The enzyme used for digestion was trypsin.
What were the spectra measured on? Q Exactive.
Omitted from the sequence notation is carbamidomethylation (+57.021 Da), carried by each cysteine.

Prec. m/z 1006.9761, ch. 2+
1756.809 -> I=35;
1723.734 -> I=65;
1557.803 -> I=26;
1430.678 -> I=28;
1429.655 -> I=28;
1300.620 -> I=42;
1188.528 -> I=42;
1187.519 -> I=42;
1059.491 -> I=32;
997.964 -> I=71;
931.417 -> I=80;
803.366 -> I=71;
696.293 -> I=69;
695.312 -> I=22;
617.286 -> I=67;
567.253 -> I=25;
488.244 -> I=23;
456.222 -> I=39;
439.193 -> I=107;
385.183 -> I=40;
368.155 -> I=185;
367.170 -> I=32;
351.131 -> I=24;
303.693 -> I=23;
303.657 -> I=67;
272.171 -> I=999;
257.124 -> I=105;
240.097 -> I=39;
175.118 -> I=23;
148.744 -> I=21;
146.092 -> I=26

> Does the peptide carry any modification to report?
No, none to report.

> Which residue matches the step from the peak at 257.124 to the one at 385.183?
Delta = 128.059; match: glutamine (Q) (residue mass 128.059).

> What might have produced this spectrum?
QQQAQELQQQWETDPR (0.99)

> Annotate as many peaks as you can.
| m/z | ion |
|---|---|
| 272.171 | y2 |
| 368.155 | b3-NH3 |
| 439.193 | b4-NH3 |
| 257.124 | b2 |
| 931.417 | y7 |
| 997.964 | precursor-H2O 2+ |
| 803.366 | y6 |
| 696.293 | b6-NH3 |
| 617.286 | y5 |
| 1723.734 | b14-H2O |
| 1300.620 | y10 |
| 385.183 | b3 |
| 240.097 | b2-NH3 |
| 456.222 | b4 |
| 1756.809 | y14 |
| 1059.491 | y8 |
| 367.170 | b3-H2O |
| 1429.655 | y11 |
| 567.253 | b5-NH3 |
| 175.118 | y1 |
| 488.244 | y4 |
| 695.312 | b6-H2O |

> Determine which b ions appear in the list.
b2, b3 and b4.

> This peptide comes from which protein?
Isocitrate lyase (aceA, A0AA88Z6A3, Burkholderia cepacia), residues 4 to 19.

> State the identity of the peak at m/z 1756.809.
The signal at m/z 1756.809 corresponds to y14, namely the last 14 residues (QAQELQQQWETDPR), charge 1+.